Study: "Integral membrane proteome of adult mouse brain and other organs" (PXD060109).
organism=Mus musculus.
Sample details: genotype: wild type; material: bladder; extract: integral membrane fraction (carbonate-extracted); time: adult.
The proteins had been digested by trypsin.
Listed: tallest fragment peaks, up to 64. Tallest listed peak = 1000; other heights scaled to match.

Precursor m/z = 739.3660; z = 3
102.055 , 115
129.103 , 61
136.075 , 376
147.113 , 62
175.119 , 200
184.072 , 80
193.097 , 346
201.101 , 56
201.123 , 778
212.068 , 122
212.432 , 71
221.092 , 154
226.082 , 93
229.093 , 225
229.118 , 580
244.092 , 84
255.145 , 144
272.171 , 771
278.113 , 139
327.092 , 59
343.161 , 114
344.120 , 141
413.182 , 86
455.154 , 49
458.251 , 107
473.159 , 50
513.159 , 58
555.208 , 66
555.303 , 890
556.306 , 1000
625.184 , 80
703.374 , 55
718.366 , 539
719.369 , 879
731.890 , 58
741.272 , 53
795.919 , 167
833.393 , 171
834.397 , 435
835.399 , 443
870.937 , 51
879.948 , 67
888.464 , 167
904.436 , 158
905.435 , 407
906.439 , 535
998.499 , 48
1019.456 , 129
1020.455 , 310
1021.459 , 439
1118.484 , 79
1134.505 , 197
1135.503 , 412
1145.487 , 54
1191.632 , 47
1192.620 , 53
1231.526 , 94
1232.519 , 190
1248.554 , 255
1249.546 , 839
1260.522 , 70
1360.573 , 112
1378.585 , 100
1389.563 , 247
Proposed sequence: GYGYGQGAGTLSTDK(+57.02)GESLGIK (doubtful, 15%) / GYGYGQGAGTLSTD(+57.02)KGESLGIK (doubtful, 10%) / GYGYGQGAGTLSTDKGE(+57.02)SLGIK (doubtful, 10%)
The doubt is over which residue is modified.
Measured neutral mass: 2215.076 Da
Matched peaks, assuming the first: 147.113 -> y1; 1191.632 -> y11; 703.374 -> y13++; 731.890 -> y14++; 795.919 -> y16++; 888.464 -> y18++; 998.499 -> y20++; 221.092 -> b2; 278.113 -> b3; 129.103 -> y1-H2O; 879.948 -> y18-NH3++; 193.097 -> a2; 102.055 -> imm(E); 136.075 -> imm(Y)